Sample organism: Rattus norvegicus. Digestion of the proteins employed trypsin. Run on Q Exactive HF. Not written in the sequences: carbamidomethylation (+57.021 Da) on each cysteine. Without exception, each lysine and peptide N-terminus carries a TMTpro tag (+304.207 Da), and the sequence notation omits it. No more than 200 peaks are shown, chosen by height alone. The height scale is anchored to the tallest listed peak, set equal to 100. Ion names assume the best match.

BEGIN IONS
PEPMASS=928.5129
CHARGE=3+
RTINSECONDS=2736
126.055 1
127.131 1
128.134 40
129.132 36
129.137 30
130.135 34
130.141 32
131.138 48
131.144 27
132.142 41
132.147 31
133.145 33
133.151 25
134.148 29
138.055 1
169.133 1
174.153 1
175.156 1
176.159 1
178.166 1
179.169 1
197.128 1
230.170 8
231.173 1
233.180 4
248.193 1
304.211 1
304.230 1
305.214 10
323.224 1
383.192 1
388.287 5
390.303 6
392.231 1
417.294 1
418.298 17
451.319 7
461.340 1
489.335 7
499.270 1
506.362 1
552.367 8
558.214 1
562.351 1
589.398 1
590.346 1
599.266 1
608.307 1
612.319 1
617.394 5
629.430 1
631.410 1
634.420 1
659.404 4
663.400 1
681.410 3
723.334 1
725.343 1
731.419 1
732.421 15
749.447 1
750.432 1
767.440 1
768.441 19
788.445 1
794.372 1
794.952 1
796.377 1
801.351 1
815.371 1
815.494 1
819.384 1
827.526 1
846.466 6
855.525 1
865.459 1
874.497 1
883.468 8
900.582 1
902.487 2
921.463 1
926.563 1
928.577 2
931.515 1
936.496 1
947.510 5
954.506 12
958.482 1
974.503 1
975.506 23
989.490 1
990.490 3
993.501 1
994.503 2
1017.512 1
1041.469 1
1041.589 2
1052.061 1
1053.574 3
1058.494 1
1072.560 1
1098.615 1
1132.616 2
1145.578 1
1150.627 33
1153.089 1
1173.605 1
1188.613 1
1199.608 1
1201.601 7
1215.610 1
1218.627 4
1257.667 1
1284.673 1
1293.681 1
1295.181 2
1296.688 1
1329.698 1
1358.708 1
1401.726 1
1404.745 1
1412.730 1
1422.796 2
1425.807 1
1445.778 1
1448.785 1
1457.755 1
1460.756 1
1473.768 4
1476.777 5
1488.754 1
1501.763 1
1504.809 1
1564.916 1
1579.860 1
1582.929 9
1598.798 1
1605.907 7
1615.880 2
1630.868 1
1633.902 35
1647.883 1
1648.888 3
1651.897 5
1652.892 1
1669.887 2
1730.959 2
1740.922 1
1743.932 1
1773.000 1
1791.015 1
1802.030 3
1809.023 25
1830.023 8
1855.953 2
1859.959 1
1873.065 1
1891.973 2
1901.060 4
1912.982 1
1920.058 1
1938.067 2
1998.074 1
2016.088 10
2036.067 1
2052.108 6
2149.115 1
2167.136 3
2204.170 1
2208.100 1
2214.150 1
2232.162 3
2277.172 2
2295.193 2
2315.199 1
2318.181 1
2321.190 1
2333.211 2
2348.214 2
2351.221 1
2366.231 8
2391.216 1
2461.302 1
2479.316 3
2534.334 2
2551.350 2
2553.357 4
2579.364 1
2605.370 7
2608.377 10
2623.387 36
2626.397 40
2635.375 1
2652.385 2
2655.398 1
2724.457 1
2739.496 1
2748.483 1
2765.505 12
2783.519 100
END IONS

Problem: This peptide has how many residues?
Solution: 17 residues long.

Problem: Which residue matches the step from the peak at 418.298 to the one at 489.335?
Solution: Spacing 71.037 -> alanine (A), residue mass 71.037.

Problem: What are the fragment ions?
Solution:
2783.519 → prec+
131.138 → reporter
132.142 → reporter
128.134 → reporter
129.132 → reporter
1633.902 → b9+
130.135 → reporter
1150.627 → y8+
133.145 → reporter
130.141 → reporter
132.147 → reporter
129.137 → reporter
134.148 → reporter
131.144 → reporter
1809.023 → y11+
133.151 → reporter
975.506 → b6+
768.441 → y4+
418.298 → b1+
732.421 → b4+
954.506 → y6+
2016.088 → b13+
305.214 → intact tag
1582.929 → y9+
883.468 → y5+
1830.023 → b11+
2366.231 → y16+
552.367 → y2+
489.335 → b2+
1605.907 → a9+
451.319 → y1+
1201.601 → b8+
2052.108 → y13+
390.303 → a1+
846.466 → b5+
617.394 → b3+
947.510 → a6+
1901.060 → b12+
659.404 → internal-PEK
2232.162 → b15+
1053.574 → y7+
681.410 → y3+
2167.136 → y14+
1802.030 → a11+
1615.880 → b9-H2O+
2295.193 → y15+
1938.067 → y12+
2333.211 → b16+
2348.214 → y16-H2O+
1132.616 → y8-H2O+
1730.959 → b10+
2277.172 → y15-H2O+
1920.058 → y12-H2O+
855.525 → internal-PEKPV
1998.074 → b13-H2O+
589.398 → a3+
926.563 → internal-PEKPVA
1072.560 → b7+
1791.015 → y11-H2O+
2214.150 → b15-H2O+
2315.199 → b16-H2O+
750.432 → y4-H2O+
2149.115 → y14-H2O+
958.482 → b6-NH3+
1173.605 → a8+
383.192 → internal-PVAD
1052.061 → b14++
169.133 → internal-PV-CO
788.445 → internal-EPEK
663.400 → y3-H2O+
2204.170 → a15+
1873.065 → a12+
562.351 → internal-EK
127.131 → reporter
936.496 → y6-H2O+
461.340 → a2+
599.266 → internal-PVADSE
1564.916 → y9-H2O+
865.459 → y5-H2O+
629.430 → internal-KPV
197.128 → internal-PV

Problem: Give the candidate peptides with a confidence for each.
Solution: IAQDNEPEKPVADSETK [0.99]